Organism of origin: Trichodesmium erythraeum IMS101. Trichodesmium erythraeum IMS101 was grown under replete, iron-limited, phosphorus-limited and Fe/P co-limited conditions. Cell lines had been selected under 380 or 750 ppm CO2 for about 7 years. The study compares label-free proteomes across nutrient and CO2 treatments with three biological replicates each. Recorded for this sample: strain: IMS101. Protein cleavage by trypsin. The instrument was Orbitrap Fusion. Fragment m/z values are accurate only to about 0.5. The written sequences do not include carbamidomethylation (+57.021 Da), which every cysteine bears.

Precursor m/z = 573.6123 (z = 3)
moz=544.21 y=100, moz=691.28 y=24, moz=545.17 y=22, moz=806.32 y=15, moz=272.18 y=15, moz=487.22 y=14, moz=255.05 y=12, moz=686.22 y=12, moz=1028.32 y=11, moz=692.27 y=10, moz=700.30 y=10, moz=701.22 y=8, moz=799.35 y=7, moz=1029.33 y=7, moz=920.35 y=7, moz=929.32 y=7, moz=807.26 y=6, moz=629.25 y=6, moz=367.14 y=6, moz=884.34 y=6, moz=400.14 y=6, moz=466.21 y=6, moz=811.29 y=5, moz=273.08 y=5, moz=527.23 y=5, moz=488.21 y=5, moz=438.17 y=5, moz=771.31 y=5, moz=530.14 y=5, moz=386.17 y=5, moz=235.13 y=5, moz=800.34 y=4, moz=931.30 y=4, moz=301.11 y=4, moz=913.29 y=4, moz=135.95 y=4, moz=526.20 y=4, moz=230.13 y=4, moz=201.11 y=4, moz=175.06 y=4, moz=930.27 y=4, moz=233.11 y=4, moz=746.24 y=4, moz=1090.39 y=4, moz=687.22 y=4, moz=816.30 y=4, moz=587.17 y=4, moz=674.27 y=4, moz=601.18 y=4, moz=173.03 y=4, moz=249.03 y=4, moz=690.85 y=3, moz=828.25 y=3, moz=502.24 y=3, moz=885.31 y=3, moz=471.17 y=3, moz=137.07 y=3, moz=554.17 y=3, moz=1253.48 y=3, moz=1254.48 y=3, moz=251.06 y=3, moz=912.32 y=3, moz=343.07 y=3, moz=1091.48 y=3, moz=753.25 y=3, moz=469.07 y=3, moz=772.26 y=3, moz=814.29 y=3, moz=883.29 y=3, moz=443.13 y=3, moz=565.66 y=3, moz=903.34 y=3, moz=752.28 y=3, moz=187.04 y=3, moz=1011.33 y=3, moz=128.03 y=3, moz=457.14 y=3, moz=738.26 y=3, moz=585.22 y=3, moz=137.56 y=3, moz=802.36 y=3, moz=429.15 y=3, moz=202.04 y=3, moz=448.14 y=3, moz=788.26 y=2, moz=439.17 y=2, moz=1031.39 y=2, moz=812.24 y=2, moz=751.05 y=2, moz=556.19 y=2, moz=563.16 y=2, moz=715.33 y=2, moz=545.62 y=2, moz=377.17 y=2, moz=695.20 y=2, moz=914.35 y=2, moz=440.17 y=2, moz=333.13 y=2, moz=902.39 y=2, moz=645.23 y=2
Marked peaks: 175.06 y1 +R; 272.18 y2 +P; 487.22 y4 +SQ; 544.21 y5 +G; 691.28 y6 +F; 806.32 y7 +D; 920.35 y8 +N; 1090.39 y10 +GI; 1253.48 y11 +Y; 201.11 b2 +VT; 466.21 b4 +QH; 629.25 b5 +Y; 686.22 b6 +G; 799.35 b7 +I; 913.29 b8 +N; 457.14 b8^2; 1028.32 b9 +D; 255.05 y2-17; 526.20 y5-18; 527.23 y5-17; 674.27 y6-17; 173.03 a2; 301.11 a3; 135.95 immonium Y; 488.21 y4+i; 545.17 y5+i; 687.22 b6+i; 692.27 y6+i; 800.34 b7+i; 807.26 y7+i; 914.35 b8+i; 1029.33 b9+i; 1091.48 y10+i; 1254.48 y11+i
Proposed peptides:
* VTQHYGINDFGSQPR, secure, 99%
Elemental formula: C75H111N23O24
Calculated monoisotopic mass: 1717.8172 Da
Explained intensity: 60%
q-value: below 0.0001
Species: Trichodesmium erythraeum
Neutral mass: 1717.815 Da
Order not shown by the fragments: V1-T2, Q3-H4, S12-Q13